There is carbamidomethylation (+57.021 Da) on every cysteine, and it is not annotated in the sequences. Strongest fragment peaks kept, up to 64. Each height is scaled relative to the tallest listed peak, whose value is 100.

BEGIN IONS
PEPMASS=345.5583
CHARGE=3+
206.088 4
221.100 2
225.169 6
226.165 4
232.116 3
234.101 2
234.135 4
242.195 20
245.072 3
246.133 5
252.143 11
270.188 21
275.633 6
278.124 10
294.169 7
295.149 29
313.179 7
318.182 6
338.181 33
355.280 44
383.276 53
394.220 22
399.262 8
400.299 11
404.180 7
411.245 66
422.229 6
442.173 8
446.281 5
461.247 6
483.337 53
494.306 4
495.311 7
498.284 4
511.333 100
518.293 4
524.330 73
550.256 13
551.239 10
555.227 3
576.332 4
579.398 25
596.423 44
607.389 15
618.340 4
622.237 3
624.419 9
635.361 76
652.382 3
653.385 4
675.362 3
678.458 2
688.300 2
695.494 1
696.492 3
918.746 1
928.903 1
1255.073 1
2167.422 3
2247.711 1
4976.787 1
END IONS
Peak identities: 242.195 is a2, 270.188 is b2, 294.169 is y2-H2O, 295.149 is y2-NH3, 318.182 is y5-NH3^2, 355.280 is a3, 383.276 is b3, 394.220 is y3-NH3, 411.245 is y3, 483.337 is a4, 494.306 is b4-NH3, 511.333 is b4, 524.330 is y4, 596.423 is a5, 607.389 is b5-NH3, 624.419 is b5, 635.361 is y5-NH3, 652.382 is y5
Assignment: RIIQLVHR
ID confidence: almost certain
Calculated monoisotopic mass: 1033.6509 Da | Measured neutral mass: 1033.653 Da | Order not shown by the fragments: R1-I2, V6-R8

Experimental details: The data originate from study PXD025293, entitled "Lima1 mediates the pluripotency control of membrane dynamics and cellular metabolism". Sampled organism(s): Mus musculus. Sample conditions: treatment: proximity-dependent biotinylation of Lima1 interactors; extract: anti-biotin antibody enrichment of biotinylated peptides. Digestion: trypsin. MS instrument: timsTOF Pro. Where isotope peaks gave a fragment's charge, it was converted to its singly charged m/z.